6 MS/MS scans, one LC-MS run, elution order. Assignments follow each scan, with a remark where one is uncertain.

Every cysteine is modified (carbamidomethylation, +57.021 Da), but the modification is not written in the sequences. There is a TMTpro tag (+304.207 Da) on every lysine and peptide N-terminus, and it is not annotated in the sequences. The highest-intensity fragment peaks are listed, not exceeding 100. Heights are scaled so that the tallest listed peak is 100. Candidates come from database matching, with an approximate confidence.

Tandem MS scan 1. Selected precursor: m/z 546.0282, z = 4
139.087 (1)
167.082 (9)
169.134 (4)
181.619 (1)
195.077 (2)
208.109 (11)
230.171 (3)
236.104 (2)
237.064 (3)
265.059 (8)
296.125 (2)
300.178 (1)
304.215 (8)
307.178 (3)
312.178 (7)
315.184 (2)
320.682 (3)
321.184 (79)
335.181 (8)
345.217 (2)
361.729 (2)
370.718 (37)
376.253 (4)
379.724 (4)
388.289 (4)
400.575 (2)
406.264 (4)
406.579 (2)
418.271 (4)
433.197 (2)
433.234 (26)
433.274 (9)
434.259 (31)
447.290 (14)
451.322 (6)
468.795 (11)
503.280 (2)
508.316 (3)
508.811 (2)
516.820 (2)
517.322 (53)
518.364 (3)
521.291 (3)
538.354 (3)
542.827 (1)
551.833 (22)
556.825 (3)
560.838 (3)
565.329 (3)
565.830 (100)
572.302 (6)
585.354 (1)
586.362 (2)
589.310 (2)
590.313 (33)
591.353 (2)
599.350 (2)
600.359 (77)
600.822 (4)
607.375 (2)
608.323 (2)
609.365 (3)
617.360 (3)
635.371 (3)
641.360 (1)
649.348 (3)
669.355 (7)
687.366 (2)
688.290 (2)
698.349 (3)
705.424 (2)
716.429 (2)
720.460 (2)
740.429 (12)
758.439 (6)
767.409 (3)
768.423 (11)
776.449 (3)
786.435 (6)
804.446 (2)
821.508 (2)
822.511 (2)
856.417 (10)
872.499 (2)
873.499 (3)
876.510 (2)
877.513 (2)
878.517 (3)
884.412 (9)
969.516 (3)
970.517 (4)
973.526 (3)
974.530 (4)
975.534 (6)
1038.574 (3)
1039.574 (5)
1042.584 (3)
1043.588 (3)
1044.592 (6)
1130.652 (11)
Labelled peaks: 451.322 (y1 +K), 304.215 (y2 2+ +R), 361.729 (y3 2+ +D), 418.271 (y4 2+ +L), 468.795 (y5 2+ +T), 517.322 (y6 2+ +P), 345.217 (y6 3+), 600.822 (y7 2+ +S(ph)), 649.348 (y8 2+ +P), 433.234 (y8 3+), 434.259 (b1 +E), 521.291 (b2 +S), 688.290 (b3 +S(ph)), 884.412 (b5 +PV), 705.424 (y3-NH3), 508.316 (y6-H2O 2+), 508.811 (y6-NH3 2+), 551.833 (y7-H3PO4 2+), 600.359 (y8-H3PO4 2+), 503.280 (b2-H2O), 590.313 (b3-H3PO4), 687.366 (b4-H3PO4), 786.435 (b5-H3PO4), 406.264 (a1), 856.417 (a5)
Hits:
1) ESS(ph)PVPS(ph)PTLDRK - strong, 95%
Modifications: phosphorylation on S3 and phosphorylation on S7
Theoretical neutral mass: 2180.0777 Da
Backbone bonds with an ion: 11 of 12
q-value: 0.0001

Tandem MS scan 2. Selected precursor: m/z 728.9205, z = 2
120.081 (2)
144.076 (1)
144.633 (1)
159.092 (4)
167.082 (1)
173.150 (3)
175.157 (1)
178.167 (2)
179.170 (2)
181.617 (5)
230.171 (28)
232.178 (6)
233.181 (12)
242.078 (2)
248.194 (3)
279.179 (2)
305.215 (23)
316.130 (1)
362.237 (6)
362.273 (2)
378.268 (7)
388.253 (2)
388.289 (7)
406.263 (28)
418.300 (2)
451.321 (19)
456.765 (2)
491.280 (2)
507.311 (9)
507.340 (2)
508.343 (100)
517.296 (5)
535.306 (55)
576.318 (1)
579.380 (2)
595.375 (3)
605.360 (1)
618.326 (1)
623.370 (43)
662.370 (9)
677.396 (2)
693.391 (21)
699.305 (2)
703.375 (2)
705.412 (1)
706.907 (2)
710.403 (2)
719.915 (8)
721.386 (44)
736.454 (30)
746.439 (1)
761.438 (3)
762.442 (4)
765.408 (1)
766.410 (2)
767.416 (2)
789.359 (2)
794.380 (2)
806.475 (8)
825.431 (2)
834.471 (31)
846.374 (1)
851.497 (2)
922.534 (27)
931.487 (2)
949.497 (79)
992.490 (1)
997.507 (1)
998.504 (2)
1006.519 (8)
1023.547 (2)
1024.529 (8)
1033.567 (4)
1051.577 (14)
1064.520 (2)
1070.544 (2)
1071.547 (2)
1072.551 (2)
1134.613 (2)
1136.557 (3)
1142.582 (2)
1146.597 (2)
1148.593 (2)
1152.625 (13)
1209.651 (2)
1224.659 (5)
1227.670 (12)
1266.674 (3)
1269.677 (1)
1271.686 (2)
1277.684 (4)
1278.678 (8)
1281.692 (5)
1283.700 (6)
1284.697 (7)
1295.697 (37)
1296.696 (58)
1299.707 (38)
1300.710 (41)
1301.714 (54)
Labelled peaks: 451.321 (y1 +K), 508.343 (y2 +G), 623.370 (y3 +D), 736.454 (y4 +L), 922.534 (y5 +W), 1051.577 (y6 +E), 406.263 (b1 +T), 535.306 (b2 +E), 721.386 (b3 +W), 834.471 (b4 +L), 949.497 (b5 +D), 1006.519 (b6 +G), 605.360 (y3-H2O), 1033.567 (y6-H2O), 517.296 (b2-H2O), 703.375 (b3-H2O), 931.487 (b5-H2O), 378.268 (a1), 507.311 (a2), 693.391 (a3), 806.475 (a4), 719.915 (precursor-H2O 2+), 316.130 (internal EW), 159.092 (immonium W), 305.215 (cleaved tag)
Hits:
1) TEWLDGK - very strong, 99%
Modifications: only the fixed ones
Theoretical neutral mass: 1455.8219 Da
Backbone bonds with an ion: 6 of 6
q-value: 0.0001

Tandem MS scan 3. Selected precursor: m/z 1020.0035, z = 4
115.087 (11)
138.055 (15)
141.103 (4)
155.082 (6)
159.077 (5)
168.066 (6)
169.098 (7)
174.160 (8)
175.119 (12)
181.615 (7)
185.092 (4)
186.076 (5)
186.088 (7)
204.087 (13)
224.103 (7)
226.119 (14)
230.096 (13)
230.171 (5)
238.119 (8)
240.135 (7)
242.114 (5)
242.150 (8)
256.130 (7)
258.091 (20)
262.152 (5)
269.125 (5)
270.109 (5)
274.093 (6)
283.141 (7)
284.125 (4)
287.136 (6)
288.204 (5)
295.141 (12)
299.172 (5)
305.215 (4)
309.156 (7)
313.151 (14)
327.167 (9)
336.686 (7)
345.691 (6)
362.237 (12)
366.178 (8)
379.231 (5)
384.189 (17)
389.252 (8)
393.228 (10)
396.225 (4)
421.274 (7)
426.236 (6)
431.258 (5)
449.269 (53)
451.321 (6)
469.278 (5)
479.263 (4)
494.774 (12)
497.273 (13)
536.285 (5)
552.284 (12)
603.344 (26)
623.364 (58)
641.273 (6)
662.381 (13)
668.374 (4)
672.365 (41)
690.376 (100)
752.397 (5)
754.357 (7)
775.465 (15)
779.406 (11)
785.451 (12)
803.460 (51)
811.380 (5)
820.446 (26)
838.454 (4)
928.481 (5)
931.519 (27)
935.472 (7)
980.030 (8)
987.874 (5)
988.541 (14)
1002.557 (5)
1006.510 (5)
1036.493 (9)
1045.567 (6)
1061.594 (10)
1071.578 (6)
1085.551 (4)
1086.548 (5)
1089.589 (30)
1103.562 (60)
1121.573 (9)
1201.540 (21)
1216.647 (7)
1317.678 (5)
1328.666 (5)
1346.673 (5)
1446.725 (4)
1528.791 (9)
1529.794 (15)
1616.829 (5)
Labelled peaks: 175.119 (y1 +R), 288.204 (y2 +L), 389.252 (y3 +T), 623.364 (y5 +PH), 1201.540 (y10), 362.237 (b1 +G), 449.269 (b2 +S), 603.344 (b4 +PG), 690.376 (b5 +S), 803.460 (b6 +I), 931.519 (b7 +Q), 988.541 (b8 +G), 1089.589 (b9 +T), 1346.673 (b11 +PC), 820.446 (y7-H3PO4), 935.472 (y8-H3PO4), 1006.510 (y9-H3PO4), 1103.562 (y10-H3PO4), 552.284 (y10-H3PO4 2+), 1216.647 (y11-H3PO4), 1528.791 (y14-H3PO4), 431.258 (b2-H2O), 672.365 (b5-H2O), 785.451 (b6-H2O), 1071.578 (b9-H2O), 1328.666 (b11-H2O), 421.274 (a2), 662.381 (a5), 775.465 (a6), 1061.594 (a9), 141.103 (internal PA-CO), 155.082 (internal PG), 159.077 (internal GT), 169.098 (internal PA), 185.092 (internal SP), 186.088 (internal QG), 224.103 (internal SPG-H2O), 226.119 (internal PQ), 230.096 (internal PC-CO), 238.119 (internal GTP-H2O), 240.135 (internal PAA), 242.114 (internal SPG), 242.150 (internal IQ), 256.130 (internal GTP), 258.091 (internal PC), 269.125 (internal QGT-H2O), 283.141 (internal GPQ), 284.125 (internal PAD), 287.136 (internal QGT), 295.141 (internal PSQ-H2O), 299.172 (internal IQG), 313.151 (internal PSQ), 327.167 (internal PAAS), 384.189 (internal QGTP), 396.225 (internal QLGP), 426.236 (internal PSQL), 497.273 (internal PGTQL), 641.273 (internal PCPGTQ), 305.215 (cleaved tag), 1529.794 (y14-H3PO4 isotope)
Hits:
1) GSPGSIQGTPCPGTQLGPQPAASPSQLPADQS(ph)PHTLR - very strong, 99%
Modifications: phosphorylation on S32
Theoretical neutral mass: 4075.9747 Da
Backbone bonds with an ion: 14 of 36
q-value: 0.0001

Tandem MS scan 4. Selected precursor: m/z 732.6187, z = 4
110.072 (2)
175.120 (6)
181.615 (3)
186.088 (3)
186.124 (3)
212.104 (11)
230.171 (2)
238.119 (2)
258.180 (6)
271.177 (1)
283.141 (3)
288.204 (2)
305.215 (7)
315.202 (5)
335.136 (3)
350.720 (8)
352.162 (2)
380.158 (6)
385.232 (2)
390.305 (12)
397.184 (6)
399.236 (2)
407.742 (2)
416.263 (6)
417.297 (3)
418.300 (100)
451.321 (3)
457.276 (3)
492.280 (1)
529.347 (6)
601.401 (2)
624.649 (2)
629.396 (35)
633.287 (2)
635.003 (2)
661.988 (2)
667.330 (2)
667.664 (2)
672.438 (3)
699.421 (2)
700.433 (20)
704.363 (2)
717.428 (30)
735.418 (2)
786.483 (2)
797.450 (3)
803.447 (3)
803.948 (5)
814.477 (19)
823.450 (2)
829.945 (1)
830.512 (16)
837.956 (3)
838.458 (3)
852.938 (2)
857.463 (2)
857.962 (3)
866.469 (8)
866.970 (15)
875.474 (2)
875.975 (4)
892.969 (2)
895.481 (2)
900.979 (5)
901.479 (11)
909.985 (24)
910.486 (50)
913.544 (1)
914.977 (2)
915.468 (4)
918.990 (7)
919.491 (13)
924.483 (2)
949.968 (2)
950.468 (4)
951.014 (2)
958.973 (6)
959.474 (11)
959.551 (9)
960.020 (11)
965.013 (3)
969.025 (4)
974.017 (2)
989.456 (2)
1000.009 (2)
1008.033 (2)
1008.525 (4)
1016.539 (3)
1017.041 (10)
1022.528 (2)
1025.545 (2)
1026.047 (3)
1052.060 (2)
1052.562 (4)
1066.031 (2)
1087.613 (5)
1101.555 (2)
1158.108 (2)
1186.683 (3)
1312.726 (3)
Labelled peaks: 175.120 (y1 +R), 288.204 (y2 +I), 416.263 (y3 +Q), 529.347 (y4 +I), 717.428 (y6 +ST), 830.512 (y7 +L), 959.551 (y8 +E), 1087.613 (y9 +Q), 1186.683 (y10 +V), 418.300 (b1 +I), 629.396 (b3 +PN), 700.433 (b4 +A), 814.477 (b5 +N), 913.544 (b6 +V), 271.177 (y2-NH3), 399.236 (y3-NH3), 699.421 (y6-H2O), 1312.726 (y12-H3PO4), 803.447 (y14-H3PO4 2+), 875.474 (y16-H3PO4 2+), 958.973 (y17-H3PO4 2+), 797.450 (b5-NH3), 390.305 (a1), 601.401 (a3), 672.438 (a4), 786.483 (a5), 186.088 (internal NA), 212.104 (internal PN), 283.141 (internal PNA), 397.184 (internal PNAN), 110.072 (immonium H), 305.215 (cleaved tag), 803.948 (y14-H3PO4 2+ isotope), 875.975 (y16-H3PO4 2+ isotope), 959.474 (y17-H3PO4 2+ isotope)
Hits:
1) IPNANVS(ph)GSHRGS(ph)VQELSTIQIR - moderate, 70%
2) IPNANVSGS(ph)HRGS(ph)VQELSTIQIR - very weak, 20%
3) IPNANVS(ph)GS(ph)HRGSVQELSTIQIR - very weak, 5%

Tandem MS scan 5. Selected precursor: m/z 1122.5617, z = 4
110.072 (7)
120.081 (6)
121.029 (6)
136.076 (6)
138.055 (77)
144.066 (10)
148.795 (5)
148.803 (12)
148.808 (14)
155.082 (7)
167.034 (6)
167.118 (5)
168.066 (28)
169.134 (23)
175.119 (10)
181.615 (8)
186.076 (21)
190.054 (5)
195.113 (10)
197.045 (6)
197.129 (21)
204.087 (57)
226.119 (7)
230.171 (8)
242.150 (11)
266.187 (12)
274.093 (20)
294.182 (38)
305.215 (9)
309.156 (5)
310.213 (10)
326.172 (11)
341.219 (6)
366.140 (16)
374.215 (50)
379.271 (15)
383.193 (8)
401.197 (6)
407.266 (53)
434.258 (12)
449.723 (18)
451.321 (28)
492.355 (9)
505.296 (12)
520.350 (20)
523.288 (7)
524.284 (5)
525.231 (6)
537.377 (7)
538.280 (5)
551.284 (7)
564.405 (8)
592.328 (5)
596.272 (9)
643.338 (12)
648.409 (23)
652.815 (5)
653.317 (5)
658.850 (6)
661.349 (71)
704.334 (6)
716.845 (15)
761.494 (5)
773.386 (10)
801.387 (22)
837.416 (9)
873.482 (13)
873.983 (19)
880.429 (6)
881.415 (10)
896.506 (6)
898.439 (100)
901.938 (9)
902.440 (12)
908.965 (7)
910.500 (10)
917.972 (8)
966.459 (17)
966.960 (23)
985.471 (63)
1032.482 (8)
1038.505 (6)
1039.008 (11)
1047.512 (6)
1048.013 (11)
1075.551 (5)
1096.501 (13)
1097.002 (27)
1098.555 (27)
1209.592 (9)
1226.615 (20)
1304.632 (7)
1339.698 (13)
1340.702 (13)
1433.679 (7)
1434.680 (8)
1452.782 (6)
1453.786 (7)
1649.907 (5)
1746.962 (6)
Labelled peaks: 175.119 (y1 +R), 374.215 (y4 +AGA), 704.334 (y7 +NTD), 801.387 (y8 +P), 401.197 (y8 2+), 898.439 (y9 +P), 449.723 (y9 2+), 985.471 (y10 +S), 1098.555 (y11 +L), 1226.615 (y12 +Q), 1339.698 (y13 +I), 1452.782 (y14 +L), 873.482 (y17 2+ +PPV), 434.258 (b1 +E), 505.296 (b2 +A), 592.328 (b3 +S), 596.272 (b8 2+), 1304.632 (b9 +I), 652.815 (b9 2+), 716.845 (b10 2+ +Q), 773.386 (b11 2+ +L), 837.416 (b12 2+ +Q), 901.938 (b13 2+ +E), 966.459 (b14 2+ +E), 1096.501 (b16 2+ +ME), 880.429 (y9-H2O), 881.415 (y9-NH3), 1209.592 (y12-NH3), 661.349 (b4-H3PO4), 1047.512 (b16-H3PO4 2+), 226.119 (internal GPA), 294.182 (internal PPV), 309.156 (internal PPN), 310.213 (internal PVL), 326.172 (internal EPV), 383.193 (internal PVEG), 407.266 (internal PPVL), 520.350 (internal PPVLI), 525.231 (internal PPNTD), 551.284 (internal PVEGPA), 648.409 (internal PPVLIQ), 110.072 (immonium H), 305.215 (cleaved tag), 653.317 (b9 2+ isotope), 873.983 (y17 2+ isotope), 902.440 (b13 2+ isotope), 966.960 (b14 2+ isotope), 1048.013 (b16-H3PO4 2+ isotope), 1097.002 (b16 2+ isotope), 1340.702 (y13 isotope), 1453.786 (y14 isotope)
Hits:
1) EASS(ph)PPTHIQLQEEMEPVEGPAPPVLIQLSPPNTDAGAR - strong, 95%
Modifications: phosphorylation on S4
Theoretical neutral mass: 4486.2052 Da
Backbone bonds with an ion: 22 of 38

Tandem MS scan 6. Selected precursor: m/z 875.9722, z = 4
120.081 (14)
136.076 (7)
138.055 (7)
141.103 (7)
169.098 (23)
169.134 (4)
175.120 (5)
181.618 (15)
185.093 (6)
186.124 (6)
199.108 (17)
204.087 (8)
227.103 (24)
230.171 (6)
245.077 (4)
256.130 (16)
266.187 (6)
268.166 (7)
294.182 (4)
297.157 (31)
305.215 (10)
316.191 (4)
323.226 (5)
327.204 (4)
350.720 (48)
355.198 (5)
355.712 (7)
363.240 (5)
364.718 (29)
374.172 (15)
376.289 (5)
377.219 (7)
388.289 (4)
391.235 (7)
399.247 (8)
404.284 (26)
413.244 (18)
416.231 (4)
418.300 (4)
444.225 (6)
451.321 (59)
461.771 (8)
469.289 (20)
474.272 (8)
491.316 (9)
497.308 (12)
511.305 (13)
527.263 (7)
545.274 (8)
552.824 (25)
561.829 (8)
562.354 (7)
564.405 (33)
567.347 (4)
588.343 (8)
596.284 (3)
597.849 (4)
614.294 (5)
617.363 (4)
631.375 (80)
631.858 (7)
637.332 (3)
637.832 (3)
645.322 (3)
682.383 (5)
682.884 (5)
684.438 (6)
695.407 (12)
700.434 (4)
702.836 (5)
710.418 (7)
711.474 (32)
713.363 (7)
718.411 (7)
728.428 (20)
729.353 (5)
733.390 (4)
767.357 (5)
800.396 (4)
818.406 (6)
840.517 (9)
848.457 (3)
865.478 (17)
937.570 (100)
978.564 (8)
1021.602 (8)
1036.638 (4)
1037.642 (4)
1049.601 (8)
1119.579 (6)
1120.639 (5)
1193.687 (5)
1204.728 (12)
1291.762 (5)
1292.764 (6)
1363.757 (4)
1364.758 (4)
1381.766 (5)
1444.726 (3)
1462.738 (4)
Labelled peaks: 451.321 (y1 +K), 564.405 (y2 +L), 711.474 (y3 +F), 840.517 (y4 +E), 937.570 (y5 +P), 469.289 (y5 2+), 1036.638 (y6 +V), 1204.728 (y8 +PA), 1291.762 (y9 +S), 404.284 (b1 +V), 491.316 (b2 +S), 562.354 (b3 +A), 729.353 (b4 +S(ph)), 1119.579 (b8), 631.375 (b4-H3PO4), 728.428 (b5-H3PO4), 1021.602 (b8-H3PO4), 1193.687 (b10-H3PO4), 1381.766 (b12-H3PO4), 376.289 (a1), 141.103 (internal PA-CO), 169.098 (internal PA), 185.093 (internal SP), 199.108 (internal TP), 227.103 (internal PE), 256.130 (internal SPA), 268.166 (internal PAV), 294.182 (internal PPV), 297.157 (internal PAQ), 355.198 (internal VSPA), 374.172 (internal PEF), 391.235 (internal PPPV), 444.225 (internal PAQF), 545.274 (internal PAQFT), 120.081 (immonium F), 305.215 (cleaved tag), 1037.642 (y6 isotope), 1292.764 (y9 isotope)
Hits:
1) VSAS(ph)PPPVTASTPAQFTSVSPAVPEFLK - very strong, 99%
Modifications: phosphorylation on S4
Theoretical neutral mass: 3499.8501 Da
Backbone bonds with an ion: 13 of 27
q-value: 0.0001

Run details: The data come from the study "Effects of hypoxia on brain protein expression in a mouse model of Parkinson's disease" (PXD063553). The sample was prepared from Mus musculus. The study tests whether chronic continuous hypoxia (11% oxygen) prevents neurodegeneration in a mouse Parkinson's disease model made by intrastriatal injection of alpha-synuclein preformed fibrils, with alpha-synuclein monomer as the control. Substantia nigra proteomes and phosphoproteomes from four groups (monomer or fibril injection, each under normoxia or hypoxia) were quantified by TMTpro multiplexing. Sample conditions: strain: C57BL/6J; material: substantia nigra; extract: phosphopeptide enrichment (Fe-NTA); method: TMTpro multiplex, Orbitrap LC-MS/MS; mixed conditions: alpha-synuclein monomer or preformed fibril injection, normoxia (21% oxygen) or hypoxia (11% oxygen). Enzyme: trypsin. Fragmentation was carried out by HCD.